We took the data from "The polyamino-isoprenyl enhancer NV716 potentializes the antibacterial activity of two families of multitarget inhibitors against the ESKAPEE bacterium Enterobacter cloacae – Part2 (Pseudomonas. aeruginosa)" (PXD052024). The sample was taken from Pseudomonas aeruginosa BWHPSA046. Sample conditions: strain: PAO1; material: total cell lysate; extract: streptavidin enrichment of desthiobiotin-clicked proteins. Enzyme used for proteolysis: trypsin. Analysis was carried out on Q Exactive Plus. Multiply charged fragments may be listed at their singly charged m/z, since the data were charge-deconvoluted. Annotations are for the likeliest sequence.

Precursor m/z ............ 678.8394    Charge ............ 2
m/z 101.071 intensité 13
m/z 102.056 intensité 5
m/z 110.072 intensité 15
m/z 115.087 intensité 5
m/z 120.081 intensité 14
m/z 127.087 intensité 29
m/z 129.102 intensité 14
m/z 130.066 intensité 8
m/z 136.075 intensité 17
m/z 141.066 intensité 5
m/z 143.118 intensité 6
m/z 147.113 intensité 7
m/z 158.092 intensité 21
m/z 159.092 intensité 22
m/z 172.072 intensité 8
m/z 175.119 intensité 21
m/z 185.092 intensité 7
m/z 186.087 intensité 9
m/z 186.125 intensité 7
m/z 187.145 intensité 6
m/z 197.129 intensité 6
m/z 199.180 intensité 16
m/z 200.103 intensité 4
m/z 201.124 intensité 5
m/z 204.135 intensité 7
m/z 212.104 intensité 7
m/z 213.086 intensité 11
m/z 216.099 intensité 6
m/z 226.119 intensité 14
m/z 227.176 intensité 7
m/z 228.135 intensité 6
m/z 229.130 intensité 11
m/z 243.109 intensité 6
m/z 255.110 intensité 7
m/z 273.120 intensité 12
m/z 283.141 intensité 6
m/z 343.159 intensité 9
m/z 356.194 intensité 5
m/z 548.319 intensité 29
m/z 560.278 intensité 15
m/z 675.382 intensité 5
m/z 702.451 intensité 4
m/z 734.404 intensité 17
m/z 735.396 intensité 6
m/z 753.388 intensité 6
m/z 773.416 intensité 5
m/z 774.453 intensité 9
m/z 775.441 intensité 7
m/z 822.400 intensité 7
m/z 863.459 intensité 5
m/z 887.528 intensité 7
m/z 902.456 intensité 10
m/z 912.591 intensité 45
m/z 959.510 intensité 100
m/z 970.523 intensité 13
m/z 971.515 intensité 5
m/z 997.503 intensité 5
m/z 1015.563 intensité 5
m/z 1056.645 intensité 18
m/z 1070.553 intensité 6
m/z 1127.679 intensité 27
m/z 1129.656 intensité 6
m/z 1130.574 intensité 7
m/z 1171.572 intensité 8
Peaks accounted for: 175.119: y1, 548.319: y4, 734.404: y5, 959.510: y7, 1171.572: y9, 186.087: b2, 283.141: b3, 158.092: a2, 101.071: immonium Q, 136.075: immonium Y, 159.092: immonium W
Possible sequences:
#1 NAPDPQWPLYR	near certain
PTMs: none; Molecular formula: C63H89N17O17; Bond coverage: 6 of 10; Source protein: Deoxyguanosinetriphosphate triphosphohydrolase-like protein (dgt2, Q9HZG5); Order taken from the database: N1-A2, P5-Q6, P8-Y10